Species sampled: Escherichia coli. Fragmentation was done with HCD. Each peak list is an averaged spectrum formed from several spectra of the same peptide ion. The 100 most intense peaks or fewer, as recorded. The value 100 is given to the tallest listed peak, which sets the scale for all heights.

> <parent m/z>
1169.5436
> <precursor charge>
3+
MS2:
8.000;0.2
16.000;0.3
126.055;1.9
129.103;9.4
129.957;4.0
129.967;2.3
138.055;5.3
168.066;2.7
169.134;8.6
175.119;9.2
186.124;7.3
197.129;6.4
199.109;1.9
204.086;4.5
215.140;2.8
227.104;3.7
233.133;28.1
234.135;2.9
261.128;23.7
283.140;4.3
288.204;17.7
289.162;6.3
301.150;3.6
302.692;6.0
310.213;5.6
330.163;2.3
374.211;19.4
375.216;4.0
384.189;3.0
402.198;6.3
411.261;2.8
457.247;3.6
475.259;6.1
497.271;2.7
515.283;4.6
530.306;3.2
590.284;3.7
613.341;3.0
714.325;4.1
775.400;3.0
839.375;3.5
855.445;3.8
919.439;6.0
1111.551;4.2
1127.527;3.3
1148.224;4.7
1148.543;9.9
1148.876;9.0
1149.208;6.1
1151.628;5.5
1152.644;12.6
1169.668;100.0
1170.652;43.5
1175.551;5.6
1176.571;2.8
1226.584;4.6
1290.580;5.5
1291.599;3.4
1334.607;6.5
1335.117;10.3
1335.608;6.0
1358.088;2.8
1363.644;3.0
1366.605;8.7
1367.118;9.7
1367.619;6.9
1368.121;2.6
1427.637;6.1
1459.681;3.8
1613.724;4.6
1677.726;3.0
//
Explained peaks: 233.133 a2, 261.128 b2, 374.211 b3, 1335.117 y24-CH4SO++ iso1, 1148.543 prec-CH4SO+++ iso1, 1367.118 y24++ iso1, 175.119 y1, 1148.876 prec-CH4SO+++ iso2, 1366.605 y24++, 186.124 internal GK, 1367.619 y24++ iso2, 1334.607 y24-CH4SO++, 197.129 b2-CH4SO, 289.162 y2, 402.198 internal TDGK, 1427.637 y12, 475.259 b4, 1149.208 prec-CH4SO+++ iso3, 1335.608 y24-CH4SO++ iso2, 919.439 y8, 1175.551 y10, 310.213 b3-CH4SO, 1290.580 y11, 1148.224 prec-CH4SO+++, 1226.584 y11-CH4SO, 1613.724 y14-CH4SO, 1111.551 y10-CH4SO, 714.325 y12++, 375.216 b3 iso1, 855.445 y8-CH4SO, 1459.681 b13, 590.284 b5, 227.104 internal PE, 301.150 internal DGK, 457.247 b4-H2O, 839.375 y14++, 1291.599 y11 iso1, 530.306 y4, 613.341 y5-CH4SO, 775.400 b7, 1677.726 y14, 1363.644 y12-CH4SO, 234.135 a2 iso1, 1358.088 y24-NH3++, 1176.571 y10 iso1, 215.140 internal LT, 411.261 b4-CH4SO, 1368.121 y24++ iso3, 330.163 internal LTD, 199.109 internal PE-CO
Proposed peptide: M[Oxidation]ILTDGKPEIDDDTGLVSYHDQQGNAM[Oxidation]QINR, probability 0.90
PTMs: oxidation on M1 and oxidation on M27; Chemical formula: C145H232N42O55S2; Bonds covered: 14 of 30; From protein: Uncharacterized lipoprotein YgdR (ygdR, P65294); Organism: Escherichia coli